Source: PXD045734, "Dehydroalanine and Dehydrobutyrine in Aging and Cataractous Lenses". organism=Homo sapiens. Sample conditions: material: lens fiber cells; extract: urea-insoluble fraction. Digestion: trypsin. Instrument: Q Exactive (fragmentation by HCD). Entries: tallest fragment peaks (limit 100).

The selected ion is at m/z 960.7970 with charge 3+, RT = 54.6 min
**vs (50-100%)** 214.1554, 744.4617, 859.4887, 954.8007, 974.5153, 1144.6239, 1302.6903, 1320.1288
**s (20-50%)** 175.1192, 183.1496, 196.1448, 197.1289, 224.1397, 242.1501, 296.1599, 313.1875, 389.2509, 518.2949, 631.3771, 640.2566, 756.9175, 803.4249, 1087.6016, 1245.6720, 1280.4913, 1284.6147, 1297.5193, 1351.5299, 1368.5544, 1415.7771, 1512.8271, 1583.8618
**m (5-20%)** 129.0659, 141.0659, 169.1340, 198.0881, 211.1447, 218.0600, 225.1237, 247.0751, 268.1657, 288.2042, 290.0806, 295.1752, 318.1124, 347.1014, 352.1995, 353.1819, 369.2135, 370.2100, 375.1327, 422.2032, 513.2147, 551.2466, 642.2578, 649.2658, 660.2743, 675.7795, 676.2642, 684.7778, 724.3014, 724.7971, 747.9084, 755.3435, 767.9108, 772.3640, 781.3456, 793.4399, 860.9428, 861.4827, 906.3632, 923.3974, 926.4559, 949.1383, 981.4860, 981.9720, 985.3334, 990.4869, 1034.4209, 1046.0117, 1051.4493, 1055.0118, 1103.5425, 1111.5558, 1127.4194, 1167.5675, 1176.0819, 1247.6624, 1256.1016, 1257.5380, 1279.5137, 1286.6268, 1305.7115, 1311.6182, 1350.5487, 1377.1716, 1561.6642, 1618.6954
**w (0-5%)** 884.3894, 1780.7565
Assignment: QLAGC[Carbamidomethyl]ELEQMDAPIGTGLDDILETIR + a sodium ion in place of a proton (+21.982 Da) (site open) (prob. 90%)
Protein match: Phakinin (BFSP2, Q13515); Location: 251-276; Precursor neutral mass: 2879.369 Da
Marked peaks: 129.0659: internal-AG, 175.1192: y1, 183.1496: internal-PI-28, 211.1447: internal-PI, 214.1554: a2, 218.0600: internal-GC[Carbamidomethyl], 224.1397: b2-18, 225.1237: b2-17, 242.1501: b2, 268.1657: internal-PIG, 288.2042: y2, 290.0806: internal-C[Carbamidomethyl]E, 295.1752: b3-18, 296.1599: b3-17, 313.1875: b3, 347.1014: internal-GC[Carbamidomethyl]E, 352.1995: b4-18, 353.1819: b4-17, 369.2135: internal-PIGT, 370.2100: b4, 389.2509: y3, 513.2147: b5-17, 518.2949: y4, 631.3771: y5, 642.2578: b6-17, 744.4617: y6, 747.9084: y14-18^2+, 755.3435: b7-17, 756.9175: y14^2+, 772.3640: b7, 859.4887: y7, 860.9428: y16^2+, 884.3894: b8-17, 926.4559: y17^2+, 954.8007: precursor-18^3+, 974.5153: y8, 981.4860: y18-18^2+, 981.9720: y18-17^2+, 990.4869: y18^2+, 1046.0117: y19-18^2+, 1055.0118: y19^2+, 1087.6016: y9, 1111.5558: y20^2+, 1144.6239: y10, 1167.5675: y21-17^2+, 1176.0819: y21^2+, 1245.6720: y11, 1256.1016: y22^2+, 1279.5137: b11-18, 1280.4913: b11-17, 1297.5193: b11, 1302.6903: y12, 1311.6182: y24-17^2+, 1320.1288: y24^2+, 1350.5487: b12-18, 1351.5299: b12-17, 1368.5544: b12, 1415.7771: y13, 1512.8271: y14, 1561.6642: b14-17, 1583.8618: y15, 1618.6954: b15-17